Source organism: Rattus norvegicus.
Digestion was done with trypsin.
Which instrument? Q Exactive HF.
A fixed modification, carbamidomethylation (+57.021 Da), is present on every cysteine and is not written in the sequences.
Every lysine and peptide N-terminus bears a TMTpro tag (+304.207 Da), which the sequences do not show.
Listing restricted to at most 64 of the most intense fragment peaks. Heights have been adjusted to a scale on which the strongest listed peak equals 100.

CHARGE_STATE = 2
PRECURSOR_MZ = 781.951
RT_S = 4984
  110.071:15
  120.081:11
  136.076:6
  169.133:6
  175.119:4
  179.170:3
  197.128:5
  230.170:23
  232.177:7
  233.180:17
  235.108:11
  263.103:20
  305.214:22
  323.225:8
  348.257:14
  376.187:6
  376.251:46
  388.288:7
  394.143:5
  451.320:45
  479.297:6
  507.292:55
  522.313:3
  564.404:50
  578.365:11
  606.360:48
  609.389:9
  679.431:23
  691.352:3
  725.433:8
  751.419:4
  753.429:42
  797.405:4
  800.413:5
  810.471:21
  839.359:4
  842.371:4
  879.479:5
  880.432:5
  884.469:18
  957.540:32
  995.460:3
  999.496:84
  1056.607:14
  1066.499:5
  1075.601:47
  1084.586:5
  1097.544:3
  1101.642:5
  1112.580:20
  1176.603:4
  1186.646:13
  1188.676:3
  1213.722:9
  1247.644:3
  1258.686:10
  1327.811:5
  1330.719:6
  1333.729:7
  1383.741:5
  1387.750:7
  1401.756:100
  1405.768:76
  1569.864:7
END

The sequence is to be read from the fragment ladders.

Given a precursor m/z of 781.951 and a charge of 2+, the neutral mass equals 1561.887 Da.

The y series is read from the C-terminus and starts from water plus a proton (19.018):
y1 451.320: +432.302 = K(+304.21)
y2 564.404: +113.084 = L/I
y3 679.431: +115.027 = D
y4 810.471: +131.040 = M
y5 957.540: +147.069 = F
y6 1056.607: +99.067 = V
From the final y ion to the whole peptide (MH+): 506.29 = perhaps A + M, or T + T, after taking off the terminal +304.21 (order unknown)

We read the b series from the N-terminus, starting from a proton (1.007):
b1 376.251: +375.244 = A with the terminal +304.21
b2 507.292: +131.041 = M
b3 606.360: +99.068 = V
b4 753.429: +147.069 = F
b5 884.469: +131.040 = M
b6 999.496: +115.027 = D
b7 1112.580: +113.084 = L/I
Gap between the last b ion and the whole peptide (MH+, less water): 432.30 = K(+304.21)

The matched peptide is AMVFMDIK, calculated mass 1561.886 Da. The ladders do not distinguish L from I.

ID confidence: almost certain
Interpreted peaks:
  999.496 b6
  507.292 b2
  564.404 y2
  606.360 b3
  376.251 b1
  451.320 y1
  753.429 b4
  957.540 y5
  679.431 y3
  305.214 whole tag
  810.471 y4
  1112.580 b7
  884.469 b5
  1056.607 y6
  348.257 a1
  578.365 a3
  120.081 immonium F
  725.433 a4
  479.297 a2
  1084.586 a7
  394.143 FMD internal